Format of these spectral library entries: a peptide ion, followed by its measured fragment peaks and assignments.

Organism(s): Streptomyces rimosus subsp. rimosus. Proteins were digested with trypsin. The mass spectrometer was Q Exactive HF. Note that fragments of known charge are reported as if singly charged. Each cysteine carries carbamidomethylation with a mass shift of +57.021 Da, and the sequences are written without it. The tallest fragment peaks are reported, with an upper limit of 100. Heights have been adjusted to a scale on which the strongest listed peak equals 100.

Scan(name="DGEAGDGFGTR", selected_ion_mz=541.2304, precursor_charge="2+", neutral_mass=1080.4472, msms=[(83.061, 3), (84.045, 14, "E-H2O immonium"), (84.082, 29), (86.097, 38), (88.040, 12, "a1"), (101.072, 7), (102.056, 36, "E immonium"), (104.054, 7), (106.045, 3), (110.072, 100), (112.088, 9, "R-NH3 immonium"), (113.071, 4), (115.087, 5), (120.048, 3), (120.082, 9, "F immonium"), (124.040, 4), (127.051, 4), (129.066, 5), (129.103, 38), (130.050, 7), (130.087, 13), (131.082, 4), (133.043, 3), (136.076, 10), (141.066, 3), (141.102, 4), (145.061, 13, "a2"), (145.097, 7), (147.113, 21), (155.082, 7), (157.097, 7), (157.134, 5), (158.092, 9, "y1-NH3"), (159.076, 6), (166.061, 4), (167.094, 7), (169.134, 4), (171.113, 4), (173.057, 22, "b2"), (173.092, 7), (173.129, 4), (175.120, 37, "y1"), (183.077, 4), (183.149, 5), (185.056, 3), (185.092, 4), (187.072, 9), (187.145, 5), (191.088, 10), (197.129, 4), (199.109, 3), (201.087, 5), (201.124, 4), (203.104, 4), (204.135, 4), (209.140, 3), (211.145, 18), (212.103, 4), (213.086, 3), (215.139, 3), (218.151, 12), (223.108, 5), (223.156, 3), (225.100, 8), (235.121, 3), (242.150, 4), (244.166, 5), (251.151, 7), (272.172, 7), (276.167, 6, "y2"), (284.088, 6, "b3-H2O"), (291.167, 6), (296.137, 5), (302.099, 22, "b3"), (303.179, 17), (318.178, 5), (324.230, 8), (331.235, 4), (333.190, 11, "y3"), (400.231, 18), (404.182, 3), (484.253, 6), (516.286, 7), (523.269, 5), (524.255, 3), (532.277, 13), (537.280, 33, "y5"), (612.296, 3), (652.306, 10, "y6"), (709.328, 43, "y7"), (776.406, 21), (777.410, 43), (780.365, 42, "y8"), (785.397, 6), (830.434, 10), (857.488, 4), (910.437, 4), (944.510, 8), (1016.538, 10), (1422.702, 12)])
Reliability: 99%

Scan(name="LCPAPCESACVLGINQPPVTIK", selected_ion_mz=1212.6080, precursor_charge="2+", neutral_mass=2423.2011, msms=[(169.098, 6, "internal PA"), (175.119, 7), (191.084, 5), (219.086, 2), (230.097, 2, "internal CP-CO"), (243.110, 2, "internal NQ"), (246.127, 8, "a2"), (257.096, 7), (258.092, 13, "internal CP"), (260.197, 3, "y2"), (272.172, 4), (274.123, 44, "b2"), (280.166, 4), (294.183, 5, "internal PPV"), (296.125, 3), (300.139, 4), (329.129, 15, "internal CPA"), (351.205, 2), (361.245, 13, "y3"), (371.178, 3, "b3"), (377.221, 5), (387.134, 18, "internal PCE"), (395.229, 5, "internal PPVT"), (414.220, 5, "a4"), (426.181, 2, "internal CPAP"), (442.214, 11, "b4"), (456.157, 2), (474.167, 6, "internal PCES"), (488.322, 4), (490.304, 2), (508.316, 5, "internal PPVTI"), (526.323, 2), (527.195, 2), (545.206, 5, "internal PCESA"), (555.224, 6, "internal PAPCE"), (557.369, 11, "y5"), (636.415, 6, "y6-H2O"), (642.256, 2, "internal PAPCES"), (654.421, 100, "y6"), (695.286, 3), (705.231, 6, "internal PCESAC"), (713.296, 6), (764.469, 2, "y7-H2O"), (765.458, 6, "y7-NH3"), (776.315, 1), (782.477, 5, "y7"), (786.287, 1), (804.302, 10), (855.485, 2), (873.324, 4), (879.497, 3, "y8-NH3"), (896.524, 27, "y8"), (917.388, 13), (944.443, 2), (956.406, 2), (968.573, 2), (972.388, 4), (974.423, 4), (984.489, 2), (1009.612, 8, "y9"), (1059.520, 2), (1066.632, 51, "y10"), (1085.474, 6), (1087.491, 10), (1103.084, 5), (1142.504, 2), (1179.719, 29, "y11"), (1181.715, 1), (1195.683, 2), (1218.560, 2), (1245.506, 2, "b11"), (1255.599, 4), (1278.781, 10, "y12"), (1312.588, 3), (1329.599, 15), (1331.620, 2), (1358.617, 2), (1438.810, 24, "y13"), (1445.763, 2), (1497.676, 5), (1498.711, 5), (1509.844, 11, "y14"), (1596.878, 21, "y15"), (1604.838, 20), (1607.801, 2), (1645.869, 2), (1725.929, 10, "y16"), (1770.801, 1, "b16"), (1837.824, 1), (1885.961, 5, "y17"), (1965.002, 3, "y18-H2O"), (1965.994, 5, "y18-NH3"), (1983.014, 70, "y18"), (2035.012, 2), (2054.037, 3, "y19"), (2151.096, 27, "y20"), (2152.141, 5), (2153.098, 3), (2203.170, 10), (2310.140, 3)])
Reliability: 99%

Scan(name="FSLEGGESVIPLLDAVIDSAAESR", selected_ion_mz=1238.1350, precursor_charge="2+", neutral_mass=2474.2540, msms=[(171.113, 1, "internal AV"), (175.119, 3, "y1"), (187.071, 1, "internal EG"), (201.123, 2, "internal SL"), (211.144, 1, "internal IP"), (235.108, 1, "b2"), (243.134, 1, "internal LE"), (244.094, 2, "internal EGG"), (262.152, 3, "y2"), (312.156, 1), (318.148, 2), (330.178, 2, "b3-H2O"), (357.178, 1, "internal LEGG"), (362.172, 1), (373.136, 2, "internal EGGE"), (412.182, 1), (426.200, 2), (430.195, 1), (477.228, 1, "b4"), (498.272, 2), (533.269, 2, "y5"), (541.227, 1), (555.245, 2), (573.257, 2), (576.274, 1), (616.296, 2), (620.300, 11, "y6"), (642.288, 1), (645.328, 1), (654.320, 1), (673.330, 2), (692.328, 1, "a7"), (702.321, 2), (720.327, 2, "b7"), (723.334, 2), (735.327, 5, "y7"), (741.348, 2), (759.364, 2), (774.367, 1), (789.346, 2, "b8-H2O"), (807.357, 2, "b8"), (833.424, 1), (848.410, 5, "y8"), (860.422, 3), (870.407, 2), (878.430, 1, "a9"), (888.411, 3, "b9-H2O"), (906.422, 3, "b9"), (947.479, 2, "y9"), (959.489, 1), (1001.497, 2, "b10-H2O"), (1018.516, 13, "y10"), (1133.553, 8, "y11"), (1172.612, 2), (1246.635, 4, "y12"), (1359.698, 2, "y13"), (1438.750, 3, "y14-H2O"), (1456.767, 100, "y14"), (1569.847, 24, "y15"), (1668.928, 2, "y16"), (1669.911, 4), (1755.951, 9, "y17"), (1884.995, 2, "y18"), (1942.004, 1, "y19"), (1999.023, 2, "y20")])
Reliability: 99%

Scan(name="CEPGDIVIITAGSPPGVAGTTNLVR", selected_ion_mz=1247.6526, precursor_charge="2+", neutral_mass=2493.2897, msms=[(175.120, 4, "y1"), (191.088, 2), (199.071, 1), (262.087, 2, "a2"), (270.109, 16, "internal PGD"), (274.187, 1, "y2"), (287.135, 1), (290.081, 8, "b2"), (326.244, 1, "internal IVI"), (355.198, 9), (358.143, 1), (381.142, 3), (383.193, 17, "internal PGDI"), (387.134, 1, "b3"), (389.149, 1), (400.221, 1), (403.165, 1), (442.305, 3), (444.157, 1, "b4"), (454.268, 4), (464.251, 2), (466.232, 1), (468.172, 2), (482.262, 23, "internal PGDIV"), (494.225, 3), (501.316, 1, "y4"), (502.234, 2), (541.170, 4, "b5-H2O"), (559.183, 6, "b5"), (567.354, 3), (577.337, 1), (581.258, 3), (591.342, 2, "y12 2+"), (593.293, 3), (595.347, 18, "internal PGDIVI"), (602.364, 2, "y5"), (611.303, 1), (615.322, 1), (644.271, 3, "a6"), (654.258, 3, "b6-H2O"), (655.249, 1), (672.267, 14, "b6"), (680.330, 3), (680.436, 1), (696.396, 1), (708.432, 8), (743.336, 3, "a7"), (749.421, 1), (753.320, 4, "b7-H2O"), (760.434, 5, "y7"), (771.335, 19, "b7"), (785.352, 1), (791.469, 2), (793.412, 1), (809.482, 2), (831.470, 8, "y8"), (839.405, 1), (856.427, 2, "a8"), (862.509, 1), (866.408, 2, "b8-H2O"), (880.513, 1), (884.419, 17, "b8"), (925.519, 2), (985.475, 1), (987.560, 2, "y10"), (997.503, 7, "b9"), (1006.562, 2), (1024.570, 2), (1072.575, 1), (1080.539, 1, "b10-H2O"), (1084.615, 8, "y11"), (1098.551, 2, "b10"), (1151.596, 1), (1163.667, 2), (1164.645, 5, "y12-NH3"), (1169.589, 1, "b11"), (1181.667, 100, "y12"), (1226.621, 1, "b12"), (1268.699, 19, "y13"), (1307.716, 2, "y14-H2O"), (1313.642, 2, "b13"), (1325.720, 61, "y14"), (1327.714, 2), (1396.758, 33, "y15"), (1438.740, 1), (1453.771, 2), (1479.788, 4, "y16-H2O"), (1497.805, 75, "y16"), (1592.887, 3, "y17-H2O"), (1610.889, 55, "y17"), (1612.868, 2), (1705.947, 2), (1723.973, 41, "y18"), (1725.951, 2), (1805.961, 1), (1823.045, 24, "y19"), (1936.125, 5, "y20"), (2051.151, 1, "y21"), (2205.235, 2, "y23"), (2493.309, 14)])
Reliability: 99%

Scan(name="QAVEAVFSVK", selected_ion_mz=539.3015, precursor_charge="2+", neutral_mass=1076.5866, msms=[(83.061, 3), (84.045, 11, "E-H2O immonium"), (84.082, 11, "K-NH3 immonium"), (86.097, 40), (101.072, 14, "a1"), (102.056, 12, "E immonium"), (104.054, 4), (106.044, 3), (110.072, 100), (112.087, 2), (115.087, 3), (119.082, 6), (120.081, 28, "F immonium"), (129.066, 3), (129.103, 18, "y1-H2O"), (130.087, 10, "y1-NH3"), (136.076, 9), (138.067, 6), (143.118, 6), (147.113, 27, "y1"), (154.098, 11), (155.082, 17), (158.093, 4), (159.113, 5), (164.119, 6), (166.062, 2), (171.113, 4), (172.108, 19, "a2"), (175.120, 20), (182.093, 15, "b2-H2O"), (183.077, 9, "b2-NH3"), (183.113, 2), (185.093, 3), (185.129, 2), (187.144, 3), (191.088, 9), (200.103, 11, "b2"), (201.087, 2), (201.124, 5), (209.140, 59), (210.026, 6), (212.103, 3), (213.087, 2), (217.134, 2), (227.103, 4), (229.119, 11), (230.114, 3), (237.135, 27), (240.135, 2), (246.182, 9, "y2"), (249.161, 3), (254.151, 14), (281.162, 5, "b3-H2O"), (282.145, 13, "b3-NH3"), (299.173, 4, "b3"), (300.156, 8, "internal AVE"), (316.167, 5), (318.150, 3), (333.214, 15, "y3"), (334.149, 6), (340.190, 2), (352.164, 8), (369.179, 2), (386.698, 2), (387.202, 3), (401.289, 6), (410.208, 4, "b4-H2O"), (411.190, 5, "b4-NH3"), (423.239, 2), (451.232, 3), (468.248, 3), (480.284, 21, "y4"), (481.242, 5, "b5-H2O"), (482.232, 4, "b5-NH3"), (516.244, 3), (521.290, 2), (579.353, 9, "y5"), (580.312, 8, "b6-H2O"), (590.348, 6), (610.265, 3), (610.357, 3), (627.385, 21), (650.389, 28, "y6"), (675.336, 4), (726.452, 23), (727.468, 6), (759.403, 4), (761.418, 9, "y7-H2O"), (772.388, 6), (779.432, 32, "y7"), (785.434, 2), (796.397, 5), (814.410, 3, "b8-H2O"), (841.479, 63), (849.453, 3), (878.498, 19, "y8"), (940.549, 23), (949.525, 2), (950.539, 3), (1059.588, 48)])
Reliability: 99%